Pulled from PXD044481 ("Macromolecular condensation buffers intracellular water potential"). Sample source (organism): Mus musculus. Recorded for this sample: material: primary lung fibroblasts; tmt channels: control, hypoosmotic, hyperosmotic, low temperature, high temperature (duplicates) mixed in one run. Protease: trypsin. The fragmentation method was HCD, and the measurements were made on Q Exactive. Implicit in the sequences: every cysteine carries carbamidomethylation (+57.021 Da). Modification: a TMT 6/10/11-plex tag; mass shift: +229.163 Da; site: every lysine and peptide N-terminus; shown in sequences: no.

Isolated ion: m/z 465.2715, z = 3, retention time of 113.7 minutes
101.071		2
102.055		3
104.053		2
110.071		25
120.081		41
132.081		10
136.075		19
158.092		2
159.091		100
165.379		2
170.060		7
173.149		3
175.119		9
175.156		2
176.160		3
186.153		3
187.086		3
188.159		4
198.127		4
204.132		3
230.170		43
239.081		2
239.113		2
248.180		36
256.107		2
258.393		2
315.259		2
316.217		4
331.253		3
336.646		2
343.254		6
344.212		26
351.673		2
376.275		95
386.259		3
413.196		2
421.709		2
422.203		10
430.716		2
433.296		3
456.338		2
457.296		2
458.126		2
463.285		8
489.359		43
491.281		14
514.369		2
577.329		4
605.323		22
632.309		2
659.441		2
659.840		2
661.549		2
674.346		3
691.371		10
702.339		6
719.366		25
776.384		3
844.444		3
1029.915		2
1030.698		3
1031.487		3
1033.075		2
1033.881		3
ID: NFNNWIK
How sure: 0.98
Runners-up: nothing close
Modifications: only the fixed ones; Elemental formula: C60[13C]8H102N14[15N]2O15; Precursor mass error: +0.5 ppm; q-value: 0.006; Protein's organism: Mus musculus; Neutral mass: 1392.793 Da
Peak identities:
m/z 120.081: imm(F)
m/z 159.091: imm(W)
m/z 230.170: whole tag
m/z 316.217: a1
m/z 344.212: b1
m/z 376.275: y1
m/z 463.285: a2
m/z 489.359: y2
m/z 491.281: b2
m/z 577.329: a3
m/z 605.323: b3
m/z 691.371: a4
m/z 702.339: b4-NH3
m/z 719.366: b4